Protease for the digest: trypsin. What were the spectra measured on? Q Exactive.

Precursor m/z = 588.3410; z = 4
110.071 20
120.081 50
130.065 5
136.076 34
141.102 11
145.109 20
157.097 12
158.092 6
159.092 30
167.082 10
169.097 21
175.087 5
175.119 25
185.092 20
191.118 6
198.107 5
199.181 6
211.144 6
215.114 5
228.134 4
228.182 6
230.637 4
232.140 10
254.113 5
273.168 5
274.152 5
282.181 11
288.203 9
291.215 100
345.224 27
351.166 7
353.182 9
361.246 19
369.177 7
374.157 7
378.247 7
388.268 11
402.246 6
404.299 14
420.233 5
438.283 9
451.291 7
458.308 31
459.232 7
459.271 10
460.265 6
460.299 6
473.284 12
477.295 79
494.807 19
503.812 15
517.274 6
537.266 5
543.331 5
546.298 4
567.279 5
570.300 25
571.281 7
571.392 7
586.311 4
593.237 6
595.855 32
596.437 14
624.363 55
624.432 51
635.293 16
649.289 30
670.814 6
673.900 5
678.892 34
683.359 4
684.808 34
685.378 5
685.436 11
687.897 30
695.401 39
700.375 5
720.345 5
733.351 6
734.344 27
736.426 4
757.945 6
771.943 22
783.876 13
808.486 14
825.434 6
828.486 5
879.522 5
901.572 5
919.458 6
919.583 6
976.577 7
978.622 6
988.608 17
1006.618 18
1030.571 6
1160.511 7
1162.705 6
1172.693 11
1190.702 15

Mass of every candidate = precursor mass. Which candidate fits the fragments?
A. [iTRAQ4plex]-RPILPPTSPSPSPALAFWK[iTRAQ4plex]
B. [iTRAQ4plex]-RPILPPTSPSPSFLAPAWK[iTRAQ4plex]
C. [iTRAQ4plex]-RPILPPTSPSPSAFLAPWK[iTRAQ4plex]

A fits best. Tally of matched b and y ions: 20 for A, 13 for B and 13 for C.

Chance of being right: 99%
Assigned peaks:
| m/z | ion |
|---|---|
| 291.215 | y1 |
| 477.295 | y2 |
| 624.363 | y3 |
| 695.401 | y4 |
| 808.486 | y5 |
| 879.522 | y6 |
| 976.577 | y7 |
| 624.432 | b4 |
| 361.246 | b5++ |
| 919.583 | b7 |
| 460.299 | b7++ |
| 1006.618 | b8 |
| 503.812 | b8++ |
| 1190.702 | b10 |
| 595.855 | b10++ |
| 687.897 | b12++ |
| 736.426 | b13++ |
| 771.943 | b14++ |
| 828.486 | b15++ |
| 1030.571 | b18++ |
| 460.265 | y2-NH3 |
| 230.637 | y2-NH3++ |
| 901.572 | b7-H2O |
| 451.291 | b7-H2O++ |
| 988.608 | b8-H2O |
| 494.807 | b8-H2O++ |
| 543.331 | b9-H2O++ |
| 1172.693 | b10-H2O |
| 678.892 | b12-H2O++ |
| 596.437 | a4 |
| 978.622 | a8 |
| 1162.705 | a10 |
| 141.102 | int PA-CO |
| 157.097 | int SP-CO |
| 167.082 | int SP-H2O |
| 169.097 | int PA |
| 185.092 | int SP |
| 211.144 | int PI |
| 282.181 | int PAL |
| 353.182 | int PSPA |
| 369.177 | int SPSP |
| 537.266 | int PSPSPA |
| 567.279 | int PPTSPS |
| 120.081 | imm. F |
| 159.092 | imm. W |
| 145.109 | whole tag |